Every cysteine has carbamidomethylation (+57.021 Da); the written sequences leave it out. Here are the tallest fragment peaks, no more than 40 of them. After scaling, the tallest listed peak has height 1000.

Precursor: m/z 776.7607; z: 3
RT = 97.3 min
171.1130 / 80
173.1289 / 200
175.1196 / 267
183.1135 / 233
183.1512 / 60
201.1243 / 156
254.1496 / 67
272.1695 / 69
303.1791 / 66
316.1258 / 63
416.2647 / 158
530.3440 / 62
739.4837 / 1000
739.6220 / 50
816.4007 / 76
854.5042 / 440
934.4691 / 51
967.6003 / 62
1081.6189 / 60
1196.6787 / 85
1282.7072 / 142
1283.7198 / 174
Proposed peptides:
* VTATGTTMAVLSGGNIDPLLLQR 0.90
Modifications: none; Formula: C100H174N28O33S; Calculated mass: 2327.2519 Da; Matched intensity: 90%; Bonds covered: 9 of 22; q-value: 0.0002; Observed mass: 2327.260 Da
Interpreted peaks: 171.1130 int AV; 173.1289 a2; 175.1196 y1; 183.1135 b2-H2O; 201.1243 b2; 254.1496 b3-H2O; 303.1791 y2; 316.1258 int SGGN; 416.2647 y3; 739.4837 y6; 816.4007 b9-H2O; 854.5042 y7; 967.6003 y8; 1081.6189 y9; 1282.7072 y12; 1283.7198 y12 iso1

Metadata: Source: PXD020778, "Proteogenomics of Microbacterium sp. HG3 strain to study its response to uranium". Sampled organism(s): Microbacterium sp. Sample conditions: strain: HG3. The proteins underwent trypsin digestion. Measurements were performed with Q Exactive HF as the instrument.